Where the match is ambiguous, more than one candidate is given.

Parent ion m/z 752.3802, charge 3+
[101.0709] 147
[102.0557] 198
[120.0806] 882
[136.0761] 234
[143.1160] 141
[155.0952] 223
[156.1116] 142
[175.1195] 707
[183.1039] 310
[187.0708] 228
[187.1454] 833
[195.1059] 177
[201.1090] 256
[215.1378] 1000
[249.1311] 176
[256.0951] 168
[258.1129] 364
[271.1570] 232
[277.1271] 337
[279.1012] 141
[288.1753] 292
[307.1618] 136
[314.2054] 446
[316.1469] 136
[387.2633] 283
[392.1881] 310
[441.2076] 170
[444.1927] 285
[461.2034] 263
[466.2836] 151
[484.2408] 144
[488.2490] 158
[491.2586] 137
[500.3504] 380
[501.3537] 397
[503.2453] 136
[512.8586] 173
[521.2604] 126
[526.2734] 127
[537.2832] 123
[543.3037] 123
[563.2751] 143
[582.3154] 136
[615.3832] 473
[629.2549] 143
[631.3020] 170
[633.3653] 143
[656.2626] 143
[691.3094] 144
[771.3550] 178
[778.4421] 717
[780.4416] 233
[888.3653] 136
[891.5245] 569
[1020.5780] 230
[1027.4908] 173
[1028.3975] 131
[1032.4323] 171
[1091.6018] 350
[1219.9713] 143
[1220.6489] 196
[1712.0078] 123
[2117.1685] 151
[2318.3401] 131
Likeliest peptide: TLVMGEAGEFEAEIYDIVLR
Conf.: almost certain
Modified residues: none
Theoretical neutral mass: 2254.1191 Da
Share of listed intensity explained: 48%
Bond coverage: 12 of 19
Species: Corynebacterium glutamicum
Measured neutral mass: 2254.119 Da
Fragment matches: 102.0557 [imm E]; 120.0806 [imm F]; 136.0761 [imm Y]; 175.1195 [y1]; 187.0708 [internal-GE]; 187.1454 [a2]; 215.1378 [b2]; 314.2054 [b3]; 387.2633 [y3]; 500.3504 [y4]; 615.3832 [y5]; 631.3020 [b6]; 778.4421 [y6]; 891.5245 [y7]; 1020.5780 [y8]; 1091.6018 [y9]; 1220.6489 [y10]

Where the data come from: This one is from Corynebacterium glutamicum ATCC 13032. Conditions of this sample: strain: ATCC 13032; genotype: wild type; material: cells; medium: glucose minimal medium; time: late exponential phase; treatment: regular iron; dose: 36 µM iron. Protease: trypsin. Acquired on TripleTOF 6600.